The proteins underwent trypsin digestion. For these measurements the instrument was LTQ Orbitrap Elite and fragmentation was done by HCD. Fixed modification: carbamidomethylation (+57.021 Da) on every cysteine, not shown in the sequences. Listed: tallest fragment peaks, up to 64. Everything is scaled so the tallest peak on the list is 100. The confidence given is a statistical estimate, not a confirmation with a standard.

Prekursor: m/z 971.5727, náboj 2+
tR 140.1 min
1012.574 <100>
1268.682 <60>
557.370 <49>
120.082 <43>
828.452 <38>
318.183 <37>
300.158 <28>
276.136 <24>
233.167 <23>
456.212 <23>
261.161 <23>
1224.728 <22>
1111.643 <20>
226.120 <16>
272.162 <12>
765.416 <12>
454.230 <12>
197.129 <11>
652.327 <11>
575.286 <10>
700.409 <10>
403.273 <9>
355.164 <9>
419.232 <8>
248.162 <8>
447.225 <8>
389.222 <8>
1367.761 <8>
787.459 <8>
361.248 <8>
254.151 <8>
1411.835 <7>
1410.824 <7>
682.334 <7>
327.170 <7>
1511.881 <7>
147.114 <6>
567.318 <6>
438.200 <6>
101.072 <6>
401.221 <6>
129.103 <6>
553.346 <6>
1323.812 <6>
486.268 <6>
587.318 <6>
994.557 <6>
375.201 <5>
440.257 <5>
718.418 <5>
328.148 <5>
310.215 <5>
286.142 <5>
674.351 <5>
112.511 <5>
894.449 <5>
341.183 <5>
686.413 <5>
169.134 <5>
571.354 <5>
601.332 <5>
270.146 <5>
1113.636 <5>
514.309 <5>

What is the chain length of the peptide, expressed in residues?
Its length is 18 residues.

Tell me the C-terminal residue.
Residue: lysine (K).

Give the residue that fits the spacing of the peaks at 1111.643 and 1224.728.
It works out to 113.085, which fits leucine or isoleucine (L/I) (residue mass 113.084).

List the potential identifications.
1) FLGLTSVLVPQTEPVITK - secure, 99%

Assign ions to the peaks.
| m/z | ion |
|---|---|
| 1012.574 | y9 |
| 557.370 | y5 |
| 120.082 | imm. F |
| 318.183 | b3 |
| 233.167 | a2 |
| 456.212 | internal-PQTE |
| 261.161 | b2 |
| 1224.728 | y11 |
| 1111.643 | y10 |
| 226.120 | internal-PQ |
| 272.162 | internal-GLT |
| 197.129 | internal-VP |
| 700.409 | b7-18 |
| 248.162 | y2 |
| 1367.761 | b13-18 |
| 787.459 | y7 |
| 361.248 | y3 |
| 254.151 | internal-GLT-18 |
| 1411.835 | y13 iso1 |
| 1410.824 | y13 |
| 327.170 | internal-PQT |
| 1511.881 | y14 |
| 147.114 | y1 |
| 101.072 | imm. Q |
| 129.103 | y1-18 |
| 994.557 | y9-18 |
| 718.418 | b7 |
| 310.215 | internal-LVP |
| 686.413 | y6 |
| 169.134 | internal-VP-28 |
| 514.309 | b5-18 |
Likely co-fragmented peptide: ADIFQVPETLPQEVLDK [z=2] - b3 300.158, b4 447.225, b5 575.286, b6 674.351, y7 828.452, y11 1268.682